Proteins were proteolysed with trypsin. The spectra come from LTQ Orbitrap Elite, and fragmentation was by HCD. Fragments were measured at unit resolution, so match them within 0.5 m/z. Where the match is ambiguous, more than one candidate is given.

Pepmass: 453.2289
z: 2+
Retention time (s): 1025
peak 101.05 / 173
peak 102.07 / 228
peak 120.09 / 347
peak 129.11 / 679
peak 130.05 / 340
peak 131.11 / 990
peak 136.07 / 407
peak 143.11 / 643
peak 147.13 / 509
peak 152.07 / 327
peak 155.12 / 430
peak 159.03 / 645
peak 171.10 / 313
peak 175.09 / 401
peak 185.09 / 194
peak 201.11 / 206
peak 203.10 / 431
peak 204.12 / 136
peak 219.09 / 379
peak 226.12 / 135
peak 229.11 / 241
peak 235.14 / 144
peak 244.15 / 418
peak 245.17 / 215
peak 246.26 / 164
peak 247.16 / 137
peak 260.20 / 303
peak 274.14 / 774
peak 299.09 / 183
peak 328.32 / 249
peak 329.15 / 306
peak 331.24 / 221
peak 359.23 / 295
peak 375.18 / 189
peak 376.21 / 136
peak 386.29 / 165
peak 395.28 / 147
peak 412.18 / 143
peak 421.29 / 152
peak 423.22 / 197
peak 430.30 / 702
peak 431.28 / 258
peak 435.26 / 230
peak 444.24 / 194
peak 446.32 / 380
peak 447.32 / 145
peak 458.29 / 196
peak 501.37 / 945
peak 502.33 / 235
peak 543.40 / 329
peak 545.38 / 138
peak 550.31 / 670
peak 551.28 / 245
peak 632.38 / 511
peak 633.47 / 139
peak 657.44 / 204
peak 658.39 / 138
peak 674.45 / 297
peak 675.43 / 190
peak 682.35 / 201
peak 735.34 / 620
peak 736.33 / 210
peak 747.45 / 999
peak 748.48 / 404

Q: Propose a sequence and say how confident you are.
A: SADMAALAR (prob. 0.99)

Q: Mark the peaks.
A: y1 +R (175.09) | y3 +LA (359.23) | y4 +A (430.30) | y5 +A (501.37) | y6 +M (632.38) | y7 +D (747.45) | b2 +SA (159.03) | b3 +D (274.14) | y2-NH3 (229.11) | a2 (131.11) | prec-H2O++ (444.24) | y4 M+1 (431.28) | y5 M+1 (502.33) | y6 M+1 (633.47) | y7 M+1 (748.48)

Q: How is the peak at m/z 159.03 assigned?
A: At m/z 159.03: b2, corresponding to the first 2 residues (SA), charge 1+.

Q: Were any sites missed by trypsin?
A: No missed sites.

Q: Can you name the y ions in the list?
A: y1, y3, y4, y5, y6 and y7.